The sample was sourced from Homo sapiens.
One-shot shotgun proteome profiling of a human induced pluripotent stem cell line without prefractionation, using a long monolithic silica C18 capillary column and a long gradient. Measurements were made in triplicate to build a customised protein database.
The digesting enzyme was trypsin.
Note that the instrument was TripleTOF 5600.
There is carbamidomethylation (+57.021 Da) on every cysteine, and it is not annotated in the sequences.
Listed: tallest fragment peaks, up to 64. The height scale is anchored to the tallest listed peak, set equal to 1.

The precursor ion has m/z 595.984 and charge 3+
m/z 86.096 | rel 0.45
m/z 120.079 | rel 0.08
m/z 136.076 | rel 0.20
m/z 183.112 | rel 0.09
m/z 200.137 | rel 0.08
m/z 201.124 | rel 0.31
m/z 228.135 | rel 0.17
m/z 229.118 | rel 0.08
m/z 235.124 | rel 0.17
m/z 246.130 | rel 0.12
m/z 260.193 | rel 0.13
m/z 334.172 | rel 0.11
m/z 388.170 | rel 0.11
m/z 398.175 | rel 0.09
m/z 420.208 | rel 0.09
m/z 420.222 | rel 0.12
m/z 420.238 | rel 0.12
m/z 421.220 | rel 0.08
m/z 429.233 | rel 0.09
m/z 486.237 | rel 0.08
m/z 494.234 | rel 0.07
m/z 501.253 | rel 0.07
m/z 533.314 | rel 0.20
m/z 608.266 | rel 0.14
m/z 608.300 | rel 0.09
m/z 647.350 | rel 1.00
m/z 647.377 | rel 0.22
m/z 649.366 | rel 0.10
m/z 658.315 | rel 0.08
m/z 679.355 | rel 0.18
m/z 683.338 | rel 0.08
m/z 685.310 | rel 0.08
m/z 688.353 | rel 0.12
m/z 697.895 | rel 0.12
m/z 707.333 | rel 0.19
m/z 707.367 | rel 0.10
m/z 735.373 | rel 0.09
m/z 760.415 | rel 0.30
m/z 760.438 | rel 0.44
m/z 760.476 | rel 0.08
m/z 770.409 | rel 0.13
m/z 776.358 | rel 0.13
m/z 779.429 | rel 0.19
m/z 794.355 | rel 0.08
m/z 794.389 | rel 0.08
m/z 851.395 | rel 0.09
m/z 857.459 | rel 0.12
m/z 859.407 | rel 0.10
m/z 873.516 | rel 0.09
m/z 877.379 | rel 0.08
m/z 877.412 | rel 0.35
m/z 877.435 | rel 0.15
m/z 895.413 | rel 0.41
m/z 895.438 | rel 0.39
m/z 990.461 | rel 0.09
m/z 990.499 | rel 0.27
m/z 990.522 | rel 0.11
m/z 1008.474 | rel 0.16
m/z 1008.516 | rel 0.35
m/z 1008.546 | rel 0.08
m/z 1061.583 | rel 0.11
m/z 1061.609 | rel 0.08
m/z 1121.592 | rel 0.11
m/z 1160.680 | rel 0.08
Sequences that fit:
#1 EVYPHVSTIINICLK	very strong, 99%
PTMs: only the fixed ones; Share of listed intensity explained: 47%; Backbone bonds with an ion: 11 of 14; Order taken from the database: E1-V2, S7-T8, L14-K15
Annotated peaks: 260.193: y2 | 420.222: y3 | 533.314: y4 | 647.350: y5 | 760.438: y6 | 873.516: y7 | 1061.609: y9 | 1160.680: y10 | 649.366: y11++ | 697.895: y12++ | 779.429: y13++ | 229.118: b2 | 770.409: y13-H2O++ | 794.389: b7-H2O | 895.438: b8-H2O | 1008.516: b9-H2O | 1121.592: b10-H2O | 201.124: a2 | 228.135: int IN | 421.220: int PHVS | 86.096: imm(L/I) | 136.076: imm(Y)